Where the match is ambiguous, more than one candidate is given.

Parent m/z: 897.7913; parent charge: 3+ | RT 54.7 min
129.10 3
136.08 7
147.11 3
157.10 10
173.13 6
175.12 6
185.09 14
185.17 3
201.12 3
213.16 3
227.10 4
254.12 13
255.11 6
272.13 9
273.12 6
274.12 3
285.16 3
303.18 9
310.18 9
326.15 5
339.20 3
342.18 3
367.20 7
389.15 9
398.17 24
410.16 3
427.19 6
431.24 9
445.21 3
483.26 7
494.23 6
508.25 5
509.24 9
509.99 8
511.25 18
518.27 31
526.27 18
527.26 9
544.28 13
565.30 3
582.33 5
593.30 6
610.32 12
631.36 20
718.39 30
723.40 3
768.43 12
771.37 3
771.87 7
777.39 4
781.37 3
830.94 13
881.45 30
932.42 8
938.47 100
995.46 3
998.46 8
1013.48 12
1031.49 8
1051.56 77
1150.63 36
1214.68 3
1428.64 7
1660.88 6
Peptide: ANSATVSWDVPEGNIVIGYSISQQR
Est. probability: 0.99
Alternatives: none
Calculated monoisotopic mass: 2690.3300 Da | Precursor error: +8.2 ppm | Intensity explained: 75% | Cleavages seen: 16 of 24 | Species: Homo sapiens | Observed mass: 2690.352 Da
Fragment ions: imm Y = 136.08 | TV-CO internal = 173.13 | y1 = 175.12 | IV-CO internal = 185.17 | TV internal = 201.12 | IV internal = 213.16 | PE internal = 227.10 | b3-H2O = 255.11 | b3 = 273.12 | SW internal = 274.12 | GNI internal = 285.16 | y2 = 303.18 | b4-H2O = 326.15 | SWD internal = 389.15 | PEGN internal = 398.17 | b5-H2O = 427.19 | y3 = 431.24 | b5 = 445.21 | PEGNI internal = 511.25 | y4 = 518.27 | b6-H2O = 526.27 | b6 = 544.28 | PEGNIV internal = 610.32 | y5 = 631.36 | y6 = 718.39 | y15++ = 830.94 | y7 = 881.45 | b9 = 932.42 | y8 = 938.47 | b10-H2O = 1013.48 | b10 = 1031.49 | y9 = 1051.56 | y10 = 1150.63 | b14 = 1428.64 | y15 = 1660.88

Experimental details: The sample derives from Homo sapiens. Digestion protease: trypsin. Fragmentation technique: HCD.